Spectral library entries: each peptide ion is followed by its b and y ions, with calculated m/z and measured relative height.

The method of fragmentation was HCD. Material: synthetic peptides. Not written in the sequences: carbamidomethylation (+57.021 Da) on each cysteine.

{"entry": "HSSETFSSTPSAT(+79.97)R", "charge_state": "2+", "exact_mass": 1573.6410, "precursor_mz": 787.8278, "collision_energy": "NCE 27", "mz_values": [175.12, 225.10, 441.17, 542.22, 611.25, 712.30, 799.33, 886.37, 964.40, 1134.48, 1350.56, 1437.59], "intensity_values": [31, 100, 17, 23, 28, 15, 22, 29, 19, 17, 38, 22], "label": ["y1", "b2", "b4", "b5", "y5", "y6", "y7", "y8", "b9", "y10", "y12", "y13"]}

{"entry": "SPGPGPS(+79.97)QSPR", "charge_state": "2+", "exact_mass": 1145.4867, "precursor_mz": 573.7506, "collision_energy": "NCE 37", "mz_values": [175.12, 185.09, 242.11, 272.17, 376.16, 453.20, 530.23, 751.31, 808.33, 905.39, 962.41], "intensity_values": [29, 28, 23, 100, 8, 20, 9, 14, 16, 8, 7], "label": ["y1", "b2", "b3", "y2", "y6(2+)", "y8(2+)", "y10(2+)", "y6", "y7", "y8", "y9"]}

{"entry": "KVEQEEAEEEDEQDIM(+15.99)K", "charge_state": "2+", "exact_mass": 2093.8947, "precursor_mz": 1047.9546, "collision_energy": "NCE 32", "mz_values": [147.11, 228.17, 294.15, 357.21, 407.23, 485.27, 522.26, 601.26, 614.31, 650.32, 658.78, 723.30, 743.36, 779.36, 814.39, 844.84, 894.39, 943.44, 1023.43, 1072.48, 1152.47, 1201.52, 1281.52, 1316.55, 1352.55, 1445.59, 1481.59, 1573.65, 1610.64, 1688.68, 1738.70, 1801.76], "intensity_values": [19, 15, 100, 28, 38, 13, 28, 4, 26, 15, 4, 2, 32, 26, 30, 11, 17, 38, 15, 21, 19, 21, 17, 28, 19, 15, 15, 6, 9, 23, 2, 11], "label": ["y1", "b2", "y2", "b3", "y3", "b4", "y4", "b10(2+)", "b5", "y5", "b11(2+)", "b12(2+)", "b6", "y6", "b7", "b14(2+)", "y7", "b8", "y8", "b9", "y9", "b10", "y10", "b11", "y11", "b12", "y12", "b13", "y13", "b14", "y14", "b15"]}

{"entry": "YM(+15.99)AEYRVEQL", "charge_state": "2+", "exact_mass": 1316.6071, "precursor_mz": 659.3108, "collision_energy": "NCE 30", "mz_values": [132.10, 260.16, 311.11, 382.14, 529.73, 593.76, 644.37, 807.44, 936.48, 1007.52, 1058.46, 1154.55, 1186.52], "intensity_values": [11, 7, 27, 8, 5, 8, 7, 19, 16, 100, 15, 6, 6], "label": ["y1", "y2", "b2", "b3", "b8(2+)", "b9(2+)", "y5", "y6", "y7", "y8", "b8", "y9", "b9"]}

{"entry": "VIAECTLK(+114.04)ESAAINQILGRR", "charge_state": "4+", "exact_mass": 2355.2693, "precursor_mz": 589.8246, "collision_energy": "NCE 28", "mz_values": [175.12, 213.16, 284.20, 413.24, 428.76, 485.30, 520.82, 523.97, 556.34, 561.66, 595.34, 599.85, 648.69, 664.38, 674.32, 691.70, 715.38, 753.07, 785.44, 841.99, 892.51, 972.53, 1037.05], "intensity_values": [1, 29, 3, 1, 2, 3, 8, 8, 10, 4, 3, 27, 32, 44, 2, 9, 100, 16, 34, 16, 18, 15, 2], "label": ["y1", "b2", "b3", "b4", "y7(2+)", "y8(2+)", "y9(2+)", "y13(3+)", "y10(2+)", "y14(3+)", "y15(3+)", "y11(2+)", "y16(3+)", "y12(2+)", "b6", "y17(3+)", "y18(3+)", "y19(3+)", "y13(2+)", "y14(2+)", "y15(2+)", "y16(2+)", "y17(2+)"]}

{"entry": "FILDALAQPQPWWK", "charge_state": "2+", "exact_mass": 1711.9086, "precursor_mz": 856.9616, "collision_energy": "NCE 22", "mz_values": [147.11, 261.16, 333.19, 374.24, 489.27, 519.27, 560.31, 616.32, 673.39, 726.89, 744.43, 841.44, 872.49, 969.49, 1040.53, 1097.60, 1153.62, 1224.65, 1339.68, 1380.73, 1452.76, 1566.81], "intensity_values": [9, 15, 10, 5, 8, 2, 23, 37, 23, 9, 24, 100, 41, 25, 43, 12, 15, 7, 8, 3, 6, 3], "label": ["y1", "b2", "y2", "b3", "b4", "y3", "b5", "y4", "b6", "y12(2+)", "b7", "y6", "b8", "y7", "y8", "b10", "y9", "y10", "y11", "b12", "y12", "b13"]}

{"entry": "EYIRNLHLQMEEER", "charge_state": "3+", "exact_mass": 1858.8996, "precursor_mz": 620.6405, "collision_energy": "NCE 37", "mz_values": [175.12, 293.11, 304.16, 433.20, 463.75, 520.29, 536.25, 562.25, 584.32, 676.34, 693.29, 714.36, 727.86, 784.40, 789.43, 821.35, 926.48, 934.43, 1039.57, 1071.49], "intensity_values": [43, 9, 51, 17, 40, 13, 3, 15, 16, 36, 69, 3, 3, 7, 100, 77, 41, 68, 3, 4], "label": ["y1", "b2", "y2", "y3", "b7(2+)", "b8(2+)", "y8(2+)", "y4", "b9(2+)", "b5", "y5", "b11(2+)", "y11(2+)", "y12(2+)", "b6", "y6", "b7", "y7", "b8", "y8"]}

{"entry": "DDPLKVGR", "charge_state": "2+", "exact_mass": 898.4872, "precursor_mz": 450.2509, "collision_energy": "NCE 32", "mz_values": [175.12, 230.16, 231.06, 232.14, 286.70, 328.11, 331.21, 335.22, 392.74, 459.30, 572.39, 669.44], "intensity_values": [5, 2, 5, 8, 3, 9, 23, 100, 11, 51, 29, 25], "label": ["y1", "y4(2+)", "b2", "y2", "y5(2+)", "b3", "y3", "y6(2+)", "y7(2+)", "y4", "y5", "y6"]}

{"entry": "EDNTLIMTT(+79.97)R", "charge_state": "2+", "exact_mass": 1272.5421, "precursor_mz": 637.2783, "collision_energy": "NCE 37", "mz_values": [175.12, 245.08, 359.12, 460.17, 588.22, 701.31, 814.39], "intensity_values": [100, 28, 26, 29, 55, 78, 32], "label": ["y1", "b2", "b3", "b4", "y4", "y5", "y6"]}